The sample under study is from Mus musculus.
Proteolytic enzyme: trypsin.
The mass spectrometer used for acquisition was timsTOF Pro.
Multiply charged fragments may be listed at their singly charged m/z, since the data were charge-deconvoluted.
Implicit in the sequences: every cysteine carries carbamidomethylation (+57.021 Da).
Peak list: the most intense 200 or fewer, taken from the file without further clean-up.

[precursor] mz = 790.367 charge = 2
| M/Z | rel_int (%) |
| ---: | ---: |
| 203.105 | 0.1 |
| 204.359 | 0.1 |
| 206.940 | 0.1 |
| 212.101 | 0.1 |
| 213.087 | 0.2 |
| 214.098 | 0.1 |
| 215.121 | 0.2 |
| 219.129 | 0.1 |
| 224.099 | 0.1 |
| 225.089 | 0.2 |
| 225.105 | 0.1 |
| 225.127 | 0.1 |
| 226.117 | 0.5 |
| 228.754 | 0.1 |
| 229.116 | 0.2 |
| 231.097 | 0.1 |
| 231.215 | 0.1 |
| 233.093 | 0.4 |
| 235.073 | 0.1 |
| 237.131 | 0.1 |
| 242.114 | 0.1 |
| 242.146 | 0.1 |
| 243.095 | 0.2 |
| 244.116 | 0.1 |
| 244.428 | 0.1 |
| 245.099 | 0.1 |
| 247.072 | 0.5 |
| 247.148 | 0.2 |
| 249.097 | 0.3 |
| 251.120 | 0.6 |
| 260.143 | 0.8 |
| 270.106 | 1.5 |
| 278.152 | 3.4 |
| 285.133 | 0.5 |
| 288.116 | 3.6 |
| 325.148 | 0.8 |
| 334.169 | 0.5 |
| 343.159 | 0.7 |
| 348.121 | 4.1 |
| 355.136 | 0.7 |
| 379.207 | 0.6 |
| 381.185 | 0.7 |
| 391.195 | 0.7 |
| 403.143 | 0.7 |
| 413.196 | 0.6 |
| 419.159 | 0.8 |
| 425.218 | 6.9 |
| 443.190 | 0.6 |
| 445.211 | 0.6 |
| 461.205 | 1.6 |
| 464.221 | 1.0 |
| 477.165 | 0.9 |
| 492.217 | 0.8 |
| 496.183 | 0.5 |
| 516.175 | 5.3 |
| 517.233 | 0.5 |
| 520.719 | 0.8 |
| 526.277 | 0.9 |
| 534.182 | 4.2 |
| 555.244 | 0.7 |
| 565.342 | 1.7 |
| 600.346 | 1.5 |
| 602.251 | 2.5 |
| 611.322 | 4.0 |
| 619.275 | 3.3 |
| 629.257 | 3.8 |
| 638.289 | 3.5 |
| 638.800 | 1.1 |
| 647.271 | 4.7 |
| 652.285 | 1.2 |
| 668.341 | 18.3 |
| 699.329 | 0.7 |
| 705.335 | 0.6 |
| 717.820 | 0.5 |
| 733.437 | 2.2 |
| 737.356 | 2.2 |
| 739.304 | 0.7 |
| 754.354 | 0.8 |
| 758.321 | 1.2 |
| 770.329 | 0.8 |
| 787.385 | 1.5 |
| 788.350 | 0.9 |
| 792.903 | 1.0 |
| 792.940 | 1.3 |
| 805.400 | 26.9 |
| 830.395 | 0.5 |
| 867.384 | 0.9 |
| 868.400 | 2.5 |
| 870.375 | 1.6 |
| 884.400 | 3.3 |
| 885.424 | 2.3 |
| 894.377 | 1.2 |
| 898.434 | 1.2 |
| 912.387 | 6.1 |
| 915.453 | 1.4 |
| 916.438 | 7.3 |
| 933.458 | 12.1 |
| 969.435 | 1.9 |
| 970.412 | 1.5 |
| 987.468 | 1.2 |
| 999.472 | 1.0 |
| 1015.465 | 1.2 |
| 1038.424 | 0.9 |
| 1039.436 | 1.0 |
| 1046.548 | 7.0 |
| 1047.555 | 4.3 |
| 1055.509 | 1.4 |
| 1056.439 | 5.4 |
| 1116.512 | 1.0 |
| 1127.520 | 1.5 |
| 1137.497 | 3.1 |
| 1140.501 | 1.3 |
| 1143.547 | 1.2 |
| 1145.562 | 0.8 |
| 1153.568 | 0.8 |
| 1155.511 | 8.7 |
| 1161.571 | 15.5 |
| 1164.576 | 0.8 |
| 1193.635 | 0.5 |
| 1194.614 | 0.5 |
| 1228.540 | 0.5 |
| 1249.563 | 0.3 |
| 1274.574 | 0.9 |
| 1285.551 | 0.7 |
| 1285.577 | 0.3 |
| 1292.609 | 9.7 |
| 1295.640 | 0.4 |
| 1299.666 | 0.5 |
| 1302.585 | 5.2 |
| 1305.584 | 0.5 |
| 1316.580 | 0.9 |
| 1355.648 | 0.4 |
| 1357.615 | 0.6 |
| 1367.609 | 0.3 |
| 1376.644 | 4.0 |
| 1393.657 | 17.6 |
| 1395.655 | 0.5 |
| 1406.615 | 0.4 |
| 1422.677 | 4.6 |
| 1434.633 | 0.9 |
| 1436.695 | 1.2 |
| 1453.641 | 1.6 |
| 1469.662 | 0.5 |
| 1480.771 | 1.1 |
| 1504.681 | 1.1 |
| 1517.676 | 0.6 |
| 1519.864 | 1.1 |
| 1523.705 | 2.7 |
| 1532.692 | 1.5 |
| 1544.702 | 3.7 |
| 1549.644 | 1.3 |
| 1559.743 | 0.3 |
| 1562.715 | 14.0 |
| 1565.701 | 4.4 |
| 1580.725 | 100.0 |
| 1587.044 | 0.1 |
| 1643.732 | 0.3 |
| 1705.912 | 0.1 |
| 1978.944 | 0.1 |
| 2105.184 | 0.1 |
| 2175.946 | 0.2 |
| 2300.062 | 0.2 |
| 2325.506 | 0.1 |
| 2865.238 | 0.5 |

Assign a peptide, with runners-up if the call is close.
* GETMDLQHGSVFMK (near certain)

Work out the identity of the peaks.
805.400 is y7; 668.341 is y6; 1393.657 is y12; 1161.571 is y10; 933.458 is y8; 1292.609 is y11; 1155.511 is b11; 916.438 is y8-NH3; 1046.548 is y9; 425.218 is y3; 912.387 is b8; 1056.439 is b10; 516.175 is b5-H2O; 1302.585 is b12; 647.271 is b6; 1047.555 is y9 M+1; 534.182 is b5; 348.121 is internal-TMD; 1376.644 is y12-NH3; 611.322 is y5; 629.257 is b6-H2O; 288.116 is b3; 638.289 is y11-NH3++; 278.152 is y2; 619.275 is a6; 1137.497 is b11-H2O; 461.205 is internal-TMDL; 270.106 is b3-H2O; 787.385 is y7-H2O; 915.453 is y8-H2O; 894.377 is b8-H2O; 1143.547 is y10-H2O; 1504.681 is y13-H2O; 1039.436 is b10-H2O M+1; 1274.574 is a12; 1038.424 is b10-H2O; 477.165 is internal-ETMD; 260.143 is y2-H2O; 419.159 is b4; 391.195 is internal-GSVF; 1285.551 is b12-NH3; 381.185 is internal-HGSV; 379.207 is internal-LQH; 247.072 is internal-MD; 233.093 is internal-TM; 229.116 is internal-DL; 213.087 is internal-ET-H2O; 231.097 is internal-ET

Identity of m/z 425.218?
Ion: y3. m/z: 425.218. Corresponds to the last 3 residues (FMK), charge 1+.

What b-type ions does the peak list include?
b3, b4, b5, b6, b8, b10, b11 and b12.

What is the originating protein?
L-lactate dehydrogenase (Ldhal6b, Q8BVP2), residues 110 to 123.